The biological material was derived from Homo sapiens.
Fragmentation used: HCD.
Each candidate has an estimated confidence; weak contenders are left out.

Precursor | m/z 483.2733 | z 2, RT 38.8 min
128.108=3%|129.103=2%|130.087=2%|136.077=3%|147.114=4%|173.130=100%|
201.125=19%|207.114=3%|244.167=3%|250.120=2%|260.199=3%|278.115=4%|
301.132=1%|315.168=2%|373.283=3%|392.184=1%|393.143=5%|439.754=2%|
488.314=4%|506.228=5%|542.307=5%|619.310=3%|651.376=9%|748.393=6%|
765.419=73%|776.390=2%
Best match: SINYDLLK
ID confidence: 0.99
Modified residues: none
Share of listed intensity explained: 93%
Bonds covered: 7 of 7
Protein match: Plastin-2 (LCP1, P13796)
Protein positions: 563-570
Measured neutral mass: 964.532 Da
Order taken from the database: none
Peak annotations: 147.114 (y1), 260.199 (y2), 373.283 (y3), 488.314 (y4), 651.376 (y5), 765.419 (y6), 439.754 (y7(2+)), 201.125 (b2), 315.168 (b3), 129.103 (y1-H2O), 130.087 (y1-NH3), 748.393 (y6-NH3), 173.130 (a2), 250.120 (int(NY-CO)), 278.115 (int(NY)), 392.184 (int(YDL)), 393.143 (int(NYD)), 506.228 (int(INYD)), 136.077 (Y immonium)